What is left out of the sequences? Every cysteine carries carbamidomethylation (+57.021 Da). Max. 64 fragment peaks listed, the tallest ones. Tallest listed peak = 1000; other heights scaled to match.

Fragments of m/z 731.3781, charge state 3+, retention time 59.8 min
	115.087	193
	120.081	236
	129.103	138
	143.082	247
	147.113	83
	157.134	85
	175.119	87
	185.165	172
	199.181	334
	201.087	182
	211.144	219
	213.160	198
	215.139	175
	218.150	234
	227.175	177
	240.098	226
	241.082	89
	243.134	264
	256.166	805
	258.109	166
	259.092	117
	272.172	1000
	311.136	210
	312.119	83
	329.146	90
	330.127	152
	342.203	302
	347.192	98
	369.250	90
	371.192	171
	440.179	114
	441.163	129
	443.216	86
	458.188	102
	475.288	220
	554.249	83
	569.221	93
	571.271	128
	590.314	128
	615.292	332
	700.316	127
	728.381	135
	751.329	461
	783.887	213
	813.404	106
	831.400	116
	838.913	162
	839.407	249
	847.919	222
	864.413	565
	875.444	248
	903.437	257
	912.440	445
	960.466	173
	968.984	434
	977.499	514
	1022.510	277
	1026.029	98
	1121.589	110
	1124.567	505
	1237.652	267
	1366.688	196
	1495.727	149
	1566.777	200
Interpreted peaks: y1 +K = 147.113, y2 +A = 218.150, y3 +E = 347.192, y4 +K = 475.288, y5 +D = 590.314, y14(2+) = 847.919, y15(2+) +E = 912.440, y16(2+) +L = 968.984, b2 +AA = 143.082, b3 +I = 256.166, b4 +L = 369.250, y1-H2O = 129.103, y14-H2O(2+) = 838.913, y14-NH3(2+) = 839.407, y15-H2O(2+) = 903.437, y16-NH3(2+) = 960.466, a2 = 115.087, int. EQ[Deamidated]A-H2O = 312.119, int. EQ[Deamidated]A = 330.127, int. LEQ[Deamidated]A = 443.216, imm. F = 120.081
First choice: AAILEQ[Deamidated]AEELFLLCDKEAK
Confidence: 0.99
Could also be: nothing close
Monoisotopic mass: 2191.1082 Da
Precursor mass error: +1.9 ppm
Bond coverage: 9 of 18
Measured neutral mass: 2191.112 Da
Order not shown by the fragments: Q6-C14

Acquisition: In terms of species, the sample is from Homo sapiens. The protease used was trypsin. Tandem mass spectra were obtained by HCD.